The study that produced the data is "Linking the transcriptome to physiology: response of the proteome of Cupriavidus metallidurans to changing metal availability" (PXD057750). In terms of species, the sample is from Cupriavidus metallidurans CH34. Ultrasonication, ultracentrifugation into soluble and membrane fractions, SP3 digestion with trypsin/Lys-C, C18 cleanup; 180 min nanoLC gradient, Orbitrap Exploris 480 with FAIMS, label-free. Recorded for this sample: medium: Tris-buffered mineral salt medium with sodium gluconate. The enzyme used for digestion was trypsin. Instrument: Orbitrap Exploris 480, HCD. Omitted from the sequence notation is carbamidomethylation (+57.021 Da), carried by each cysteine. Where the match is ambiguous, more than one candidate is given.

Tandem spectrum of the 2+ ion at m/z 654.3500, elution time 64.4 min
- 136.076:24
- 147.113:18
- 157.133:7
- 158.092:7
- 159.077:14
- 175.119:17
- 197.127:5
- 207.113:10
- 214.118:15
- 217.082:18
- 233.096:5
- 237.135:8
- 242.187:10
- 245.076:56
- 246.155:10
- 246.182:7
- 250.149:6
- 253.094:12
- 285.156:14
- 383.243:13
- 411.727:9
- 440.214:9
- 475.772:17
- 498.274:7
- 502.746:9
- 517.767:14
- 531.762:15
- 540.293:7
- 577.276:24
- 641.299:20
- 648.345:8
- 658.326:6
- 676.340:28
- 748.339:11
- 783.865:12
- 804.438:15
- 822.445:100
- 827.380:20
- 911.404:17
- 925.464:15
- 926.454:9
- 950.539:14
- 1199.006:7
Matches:
- DEIKPQVDHVK [99%]
Modified residues: none
Monoisotopic mass: 1306.6881 Da
Mass error: -2.0 ppm
Matched intensity: 59%
Source protein: Adenosylhomocysteinase (ahcY, Q1LS20)
Position in protein: 357-367
Observed mass: 1306.685 Da
Peptide ends: one end was not made by the enzyme
Order taken from the database: D1-E2, P5-V7
Peak assignments: y1 147.11; a2 217.08; int HV 237.14; int IK 242.19; b2 245.08; y2 246.18; int DH 253.09; y3 383.24; y7(2+) 411.73; int PQVD 440.21; y8(2+) 475.77; y4 498.27; b9(2+) 531.76; int PQVDH 577.28; int PQVDHV 676.34; y7-H2O 804.44; y7 822.45; b8 925.46; y8 950.54